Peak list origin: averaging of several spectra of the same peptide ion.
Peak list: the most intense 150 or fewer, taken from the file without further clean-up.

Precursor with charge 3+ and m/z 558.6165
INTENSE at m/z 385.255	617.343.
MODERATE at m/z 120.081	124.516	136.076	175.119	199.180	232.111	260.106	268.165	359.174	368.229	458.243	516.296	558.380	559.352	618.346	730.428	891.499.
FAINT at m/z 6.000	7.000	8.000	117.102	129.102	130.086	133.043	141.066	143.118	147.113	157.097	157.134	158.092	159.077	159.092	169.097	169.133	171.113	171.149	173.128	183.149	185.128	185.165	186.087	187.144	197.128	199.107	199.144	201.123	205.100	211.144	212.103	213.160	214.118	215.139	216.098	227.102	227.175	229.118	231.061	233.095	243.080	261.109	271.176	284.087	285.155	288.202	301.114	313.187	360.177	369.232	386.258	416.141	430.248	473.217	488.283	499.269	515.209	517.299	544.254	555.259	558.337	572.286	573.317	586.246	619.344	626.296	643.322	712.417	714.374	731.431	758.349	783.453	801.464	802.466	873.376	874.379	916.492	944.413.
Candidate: VC[Carbamidomethyl]VVNADDALTMPIR
Estimated confidence: 0.99
Alternatives: -
PTMs: carbamidomethylation on C2 | Chemical formula: C70H120N20O23S2 | Calculated monoisotopic mass: 1672.8277 Da | Explained intensity: 69% | Bonds covered: 13 of 14 | Taxon: Escherichia coli
Peak labels:
- imm C(cam), 133.043
- internal AL-28, 157.134
- y1-17, 158.092
- internal VV-28, 171.149
- y1, 175.119
- internal PI-28, 183.149
- internal AL, 185.128
- internal NA, 186.087
- internal LT-28, 187.144
- internal LT-18, 197.128
- internal VV, 199.144
- internal TM-28, 205.100
- internal PI, 211.144
- internal VN, 214.118
- internal LT, 215.139
- internal DD, 231.061
- a2, 232.111
- internal TM, 233.095
- b2, 260.106
- b2 M+1, 261.109
- y2-17, 271.176
- internal VNA, 285.155
- y2, 288.202
- internal NAD, 301.114
- internal VVN, 313.187
- b3, 359.174
- b3 M+1, 360.177
- y3-17, 368.229
- y3-17 M+1, 369.232
- y3, 385.255
- y3 M+1, 386.258
- internal NADD, 416.141
- a4, 430.248
- b4, 458.243
- internal C[Carbamidomethyl]VVN, 473.217
- y4-17, 499.269
- y4, 516.296
- y4 M+1, 517.299
- b5-17, 555.259
- b5, 572.286
- y5, 617.343
- y5 M+1, 618.346
- y5 M+2, 619.344
- b6-17, 626.296
- b6, 643.322
- y6-18, 712.417
- y6, 730.428
- y6 M+1, 731.431
- b7, 758.349
- y7-18, 783.453
- y7, 801.464
- y7 M+1, 802.466
- b8, 873.376
- b8 M+1, 874.379
- y8, 916.492
- b9, 944.413

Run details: Organism of origin: Escherichia coli. Precursors were fragmented using HCD.